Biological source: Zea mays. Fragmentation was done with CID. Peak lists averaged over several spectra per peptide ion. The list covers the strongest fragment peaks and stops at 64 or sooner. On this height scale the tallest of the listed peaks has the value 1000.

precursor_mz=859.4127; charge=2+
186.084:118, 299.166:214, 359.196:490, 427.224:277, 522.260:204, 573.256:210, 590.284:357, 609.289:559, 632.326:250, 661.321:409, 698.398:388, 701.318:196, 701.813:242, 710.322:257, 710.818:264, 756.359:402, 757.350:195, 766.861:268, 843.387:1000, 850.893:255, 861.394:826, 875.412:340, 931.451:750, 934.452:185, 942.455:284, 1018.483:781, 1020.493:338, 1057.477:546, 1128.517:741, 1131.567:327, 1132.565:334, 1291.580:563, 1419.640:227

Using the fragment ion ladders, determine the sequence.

For precursor m/z 859.4127 and charge 2+: neutral mass 1716.811 Da.

The y series goes from the C-terminus, and its starting value is water plus a proton (19.018):
y(n) 359.196: +340.178 = a gap of unknown composition
y(n) 522.260: +163.064 = Y
y(n) 609.289: +87.029 = S
y(n) 756.359: +147.070 = F
y(n) 843.387: +87.028 = S
y(n) 942.455: +99.068 = V
y(n) 1057.477: +115.022 = D
y(n) 1128.517: +71.040 = A
y(n) 1291.580: +163.063 = Y
y(n) 1419.640: +128.060 = Q
Last y ion to MH+: 298.18 = a gap of unknown composition

b ladder from the N-terminus, baseline proton = 1.007:
b2 186.084: +185.077 = a gap that may be A + N, or G + Q (this step gives no order)
b3 299.166: +113.082 = L/I
b4 427.224: +128.058 = Q
b5 590.284: +163.060 = Y
b6 661.321: +71.037 = A
b8 875.412: +214.091 = a gap that may be D + V (this step gives no order)

The steps fix (185.077 Da)LQYADVSFSY(340.178 Da), where a mass stands for residues that they leave open. Each L may be isoleucine.

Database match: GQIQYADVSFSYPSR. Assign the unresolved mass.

185.077: GQ, 185.080 by calculation
340.178: PSR, 340.186 by calculation
Its calculated mass is 1716.811 Da, and the precursor gives 1716.811.

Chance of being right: 99%
Matched peaks:
| m/z | ion |
|---|---|
| 843.387 | y7 |
| 1128.517 | y10 |
| 1291.580 | y11 |
| 609.289 | y5 |
| 1057.477 | y9 |
| 359.196 | y3 |
| 661.321 | b6 |
| 756.359 | y6 |
| 590.284 | b5 |
| 875.412 | b8 |
| 942.455 | y8 |
| 427.224 | b4 |
| 766.861 | y13 2+ |
| 710.818 | y12 2+ isotope |
| 710.322 | y12 2+ |
| 850.893 | precursor-NH3 2+ |
| 701.813 | y12-NH3 2+ |
| 1419.640 | y12 |
| 299.166 | b3 |
| 573.256 | b5-NH3 |
| 522.260 | y4 |
| 701.318 | y12-H2O 2+ |
| 757.350 | y6 isotope |
| 186.084 | b2 |